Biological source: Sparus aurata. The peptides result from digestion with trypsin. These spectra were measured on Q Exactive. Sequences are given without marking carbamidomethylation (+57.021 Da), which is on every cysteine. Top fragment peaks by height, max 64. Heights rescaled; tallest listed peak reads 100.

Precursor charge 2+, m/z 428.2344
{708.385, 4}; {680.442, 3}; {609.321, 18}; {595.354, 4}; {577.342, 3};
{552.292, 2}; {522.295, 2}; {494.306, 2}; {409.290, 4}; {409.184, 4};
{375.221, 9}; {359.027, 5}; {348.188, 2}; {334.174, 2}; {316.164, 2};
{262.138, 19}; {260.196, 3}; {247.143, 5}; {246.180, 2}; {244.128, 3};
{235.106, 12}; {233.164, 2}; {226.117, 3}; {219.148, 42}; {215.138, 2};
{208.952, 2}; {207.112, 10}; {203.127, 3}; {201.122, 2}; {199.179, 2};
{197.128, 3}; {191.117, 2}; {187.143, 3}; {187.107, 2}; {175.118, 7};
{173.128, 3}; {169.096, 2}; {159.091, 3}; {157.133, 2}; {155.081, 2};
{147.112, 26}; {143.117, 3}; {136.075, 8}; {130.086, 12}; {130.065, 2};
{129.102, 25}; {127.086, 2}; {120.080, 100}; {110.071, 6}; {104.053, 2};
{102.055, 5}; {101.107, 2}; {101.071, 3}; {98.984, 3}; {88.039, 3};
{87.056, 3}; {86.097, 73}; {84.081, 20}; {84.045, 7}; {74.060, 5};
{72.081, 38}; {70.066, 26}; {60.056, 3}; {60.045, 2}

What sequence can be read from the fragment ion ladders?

Precursor record: m/z 428.2344 | charge 2+ | neutral mass 854.454 Da.

y series | from C-terminus | start H2O + H+ (19.018):
y1 147.112: +128.094 = K
y2 262.138: +115.026 = D
y3 375.221: +113.083 = L/I
y5 609.321: +234.100 = possibly A + Y, or F + S, or H + P (order not shown)
y6 708.385: +99.064 = V
From the final y ion to the full peptide (MH+): 147.08 = F

b series, read from the N-terminus, starting from a proton (1.007):
b2 247.143: +246.136 = possibly F + V (order not shown)
b3 334.174: +87.031 = S

Joining the ladders at b 334.174 and y 375.221: 147.07 = F

Spectrum assigned to FVSFIDK (calc. 854.454 Da). These steps cannot tell L from I.

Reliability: 0.99
Peak labels:
y1	147.11
y2	262.14
y3	375.22
y5	609.32
y6	708.39
b2	247.14
b3	334.17
y1-18	129.10
y1-17	130.09
y2-18	244.13
b3-18	316.16
a2	219.15
int VS-18	169.10
int VS	187.11
int SF-28	207.11
int SF	235.11
int SFI	348.19
imm. S	60.05
imm. V	72.08
imm. K-17	84.08
imm. L/I	86.10
imm. D	88.04
imm. K	101.11
imm. F	120.08